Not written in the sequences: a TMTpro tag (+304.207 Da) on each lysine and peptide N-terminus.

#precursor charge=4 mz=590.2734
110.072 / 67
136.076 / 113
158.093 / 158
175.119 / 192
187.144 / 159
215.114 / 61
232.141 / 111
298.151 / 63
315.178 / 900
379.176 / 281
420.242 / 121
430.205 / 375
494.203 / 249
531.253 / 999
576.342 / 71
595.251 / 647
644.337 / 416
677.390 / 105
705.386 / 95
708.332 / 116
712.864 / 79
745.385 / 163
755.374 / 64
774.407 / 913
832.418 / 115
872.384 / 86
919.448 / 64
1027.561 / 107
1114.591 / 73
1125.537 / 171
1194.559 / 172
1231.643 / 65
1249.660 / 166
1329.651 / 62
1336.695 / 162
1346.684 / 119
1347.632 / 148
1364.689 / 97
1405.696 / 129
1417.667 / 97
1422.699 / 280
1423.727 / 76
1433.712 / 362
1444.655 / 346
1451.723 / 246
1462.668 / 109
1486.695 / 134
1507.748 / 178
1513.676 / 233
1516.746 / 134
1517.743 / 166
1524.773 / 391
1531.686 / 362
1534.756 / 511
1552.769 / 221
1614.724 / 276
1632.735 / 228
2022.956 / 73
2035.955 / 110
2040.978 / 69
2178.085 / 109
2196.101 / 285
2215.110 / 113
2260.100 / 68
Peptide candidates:
- DRES(ph)PRSYSSTLTDM(ox)GR (98%)
Mods: phosphorylation on S4 and oxidation on M15
Backbone bonds with an ion: 12 of 16
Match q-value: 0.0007
Neutral mass: 2357.064 Da
Order not shown by the fragments: P5-R6, S7-S9, S10-T11
Peaks accounted for: 531.253 (y5-CH4SO), 774.407 (b4-H3PO4), 315.178 (y3-CH4SO), 595.251 (y5), 644.337 (y6-CH4SO), 430.205 (y4-CH4SO), 1531.686 (b10-H2O), 1444.655 (b9-H2O), 379.176 (y3), 1422.699 (y13-CH4SO), 494.203 (y4), 1451.723 (b10-H3PO4), 1632.735 (b11-H2O), 1552.769 (b11-H3PO4), 175.119 (y1), 1194.559 (b7-H2O), 1125.537 (b6), 745.385 (y7-CH4SO), 158.093 (y1-NH3), 1486.695 (y13), 420.242 (b1), 708.332 (y6), 832.418 (y8-CH4SO), 136.076 (Y immonium), 232.141 (y2), 1462.668 (b9), 1027.561 (b6-H3PO4), 677.390 (a3), 1364.689 (b9-H3PO4), 705.386 (b3), 872.384 (b4), 1114.591 (b7-H3PO4), 576.342 (b2), 919.448 (y9-CH4SO), 215.114 (y2-NH3)

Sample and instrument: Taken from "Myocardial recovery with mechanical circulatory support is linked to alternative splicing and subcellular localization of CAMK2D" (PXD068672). Sample: Homo sapiens. Sample details: material: left ventricular myocardium. The protein sample was treated with trypsin for digestion. Which instrument? Q Exactive HF-X. Peaks come from MaxQuant's processed lists, in which most multiply charged fragments are given as 1+.